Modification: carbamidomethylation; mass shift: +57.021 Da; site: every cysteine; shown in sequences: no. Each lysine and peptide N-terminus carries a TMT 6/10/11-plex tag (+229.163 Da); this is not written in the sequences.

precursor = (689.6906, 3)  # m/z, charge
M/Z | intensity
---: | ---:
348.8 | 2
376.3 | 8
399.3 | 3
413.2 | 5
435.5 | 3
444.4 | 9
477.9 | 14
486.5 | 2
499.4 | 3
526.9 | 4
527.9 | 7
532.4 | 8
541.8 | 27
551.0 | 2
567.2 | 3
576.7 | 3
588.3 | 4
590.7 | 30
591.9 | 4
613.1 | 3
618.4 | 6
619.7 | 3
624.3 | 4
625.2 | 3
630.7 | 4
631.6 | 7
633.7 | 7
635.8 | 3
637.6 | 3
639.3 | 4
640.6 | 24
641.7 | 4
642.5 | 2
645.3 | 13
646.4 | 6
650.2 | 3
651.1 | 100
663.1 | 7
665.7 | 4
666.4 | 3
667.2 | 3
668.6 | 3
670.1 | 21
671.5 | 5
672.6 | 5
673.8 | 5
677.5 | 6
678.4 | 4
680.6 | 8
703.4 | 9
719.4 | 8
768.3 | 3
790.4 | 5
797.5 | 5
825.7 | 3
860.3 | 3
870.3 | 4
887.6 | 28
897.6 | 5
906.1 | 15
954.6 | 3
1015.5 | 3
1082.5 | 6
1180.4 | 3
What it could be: {"RQLS[Phospho]EEQPSGNGVK": 0.99}
Chemical formula: C78[13C]8H146N23[15N]2O31P | Monoisotopic mass: 2066.0563 Da | Error: -3.1 ppm | Intensity explained: 34% | Protein's organism: Homo sapiens | Observed mass: 2066.050 Da | Order taken from the database: R1-E6, G10-N11, G12-V13
Identified fragments: 348.8 b4-98^2, 376.3 y1, 413.2 b5-98^2, 444.4 y7^2, 477.9 b6-98^2, 532.4 y3, 541.8 b7-98^2, 590.7 b7^2, 639.3 b8^2, 703.4 y5, 719.4 b11-98^2, 790.4 y6, 797.5 b13-98^2, 887.6 y7, 954.6 b6-98, 1015.5 y8, 1082.5 b7-98

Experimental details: Source organism: Homo sapiens. Nuclear/cytosolic fractionation; LysC/trypsin digestion, TMT labelling and pooling, Fe-NTA phosphopeptide enrichment, high-pH reversed-phase fractionation (6 fractions); nanoLC on Accucore150 C18, Orbitrap Fusion Lumos, SPS-MS3 TMT. The sample: strain: HEK293T; material: cells; extract: phosphopeptide enrichment (Fe-NTA); fraction: 4. The protease here was trypsin. Fragmentation was carried out by CID, with Orbitrap Fusion Lumos as the instrument. MS2 resolution: low (0.5 m/z tolerance).